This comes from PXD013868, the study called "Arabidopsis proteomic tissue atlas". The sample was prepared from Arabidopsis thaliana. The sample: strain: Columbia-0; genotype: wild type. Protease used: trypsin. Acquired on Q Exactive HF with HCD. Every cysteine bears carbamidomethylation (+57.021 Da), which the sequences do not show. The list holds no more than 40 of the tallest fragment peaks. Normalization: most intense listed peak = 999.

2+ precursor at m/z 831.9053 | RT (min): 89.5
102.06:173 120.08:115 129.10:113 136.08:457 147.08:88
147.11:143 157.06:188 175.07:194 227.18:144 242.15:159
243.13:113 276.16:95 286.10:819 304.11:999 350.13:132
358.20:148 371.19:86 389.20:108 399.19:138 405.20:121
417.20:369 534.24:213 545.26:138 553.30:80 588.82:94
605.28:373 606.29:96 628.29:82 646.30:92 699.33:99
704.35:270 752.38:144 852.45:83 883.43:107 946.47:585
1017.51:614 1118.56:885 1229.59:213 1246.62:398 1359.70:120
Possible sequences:
  SSELQTAIEVAEEEK	firm
PTMs: none | Theoretical neutral mass: 1661.7996 Da | Precursor error: -2.1 ppm | Explained intensity: 82% | Cleavages seen: 11 of 14 | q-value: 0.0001 | Neutral mass: 1661.796 Da | Order taken from the database: I8-E9
Ions assigned:
102.06:173 [imm E] 120.08:115 [?] 129.10:113 [y1-H2O] 136.08:457 [?] 147.08:88 [a2]
147.11:143 [y1] 157.06:188 [b2-H2O] 175.07:194 [b2] 227.18:144 [?] 242.15:159 [int(LQ)]
243.13:113 [int(EL)] 276.16:95 [?] 286.10:819 [b3-H2O] 304.11:999 [b3] 350.13:132 [?]
358.20:148 [?] 371.19:86 [int(ELQ)] 389.20:108 [a4] 399.19:138 [b4-H2O] 405.20:121 [y3]
417.20:369 [b4] 534.24:213 [y4] 545.26:138 [b5] 553.30:80 [?] 588.82:94 [?]
605.28:373 [y5] 606.29:96 [?] 628.29:82 [b6-H2O] 646.30:92 [b6] 699.33:99 [b7-H2O]
704.35:270 [y6] 752.38:144 [?] 852.45:83 [?] 883.43:107 [?] 946.47:585 [y8]
1017.51:614 [y9] 1118.56:885 [y10] 1229.59:213 [y11-NH3] 1246.62:398 [y11] 1359.70:120 [y12]